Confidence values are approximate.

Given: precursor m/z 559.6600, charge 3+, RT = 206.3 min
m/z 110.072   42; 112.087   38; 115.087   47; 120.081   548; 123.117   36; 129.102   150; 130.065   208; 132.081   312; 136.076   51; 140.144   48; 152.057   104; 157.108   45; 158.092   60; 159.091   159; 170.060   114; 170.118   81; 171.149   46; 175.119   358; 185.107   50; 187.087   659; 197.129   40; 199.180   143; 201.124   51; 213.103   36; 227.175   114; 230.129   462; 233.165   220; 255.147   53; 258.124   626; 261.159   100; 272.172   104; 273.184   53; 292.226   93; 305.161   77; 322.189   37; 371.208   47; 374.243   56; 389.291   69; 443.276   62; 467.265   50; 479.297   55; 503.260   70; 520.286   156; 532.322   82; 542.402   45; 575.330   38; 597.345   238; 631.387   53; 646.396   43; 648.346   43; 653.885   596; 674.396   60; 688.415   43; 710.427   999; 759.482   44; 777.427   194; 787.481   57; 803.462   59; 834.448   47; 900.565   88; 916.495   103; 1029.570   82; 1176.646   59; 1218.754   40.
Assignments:
m/z 112.087: immonium R-NH3
m/z 120.081: immonium F
m/z 157.108: y1-H2O
m/z 158.092: y1-NH3
m/z 159.091: immonium W
m/z 175.119: y1
m/z 199.180: int(LL-CO)
m/z 201.124: int(SL)
m/z 227.175: int(LL)
m/z 230.129: a2
m/z 233.165: int(LF-CO)
m/z 258.124: b2
m/z 261.159: int(LF)
m/z 305.161: y2-NH3
m/z 322.189: y2
m/z 371.208: b3
m/z 374.243: int(LLF)
m/z 467.265: y8²⁺
m/z 503.260: y4-NH3
m/z 520.286: y4
m/z 597.345: y10²⁺
m/z 653.885: y11²⁺
m/z 710.427: y12²⁺
m/z 777.427: y7
m/z 803.462: y13²⁺
m/z 916.495: y8-NH3
m/z 1029.570: y9-NH3
m/z 1176.646: y10-NH3
Best hit: AWLLFLRGSLPTFR
Match probability: 0.99
Modified residues: none | Monoisotopic mass: 1675.9562 Da | Explained intensity: 64% | Protein: Platelet glycoprotein Ib alpha chain (GP1BA, P07359) | Species: Homo sapiens | Observed mass: 1675.958 Da

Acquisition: The sample was taken from Homo sapiens. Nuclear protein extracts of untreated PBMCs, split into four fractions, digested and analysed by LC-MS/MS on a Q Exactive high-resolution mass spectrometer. Recorded for this sample: material: peripheral blood mononuclear cells; treatment: untreated control; extract: nuclear proteins; method: Q Exactive LC-MS/MS. For digestion, trypsin was used. The peptide ions were fragmented by HCD.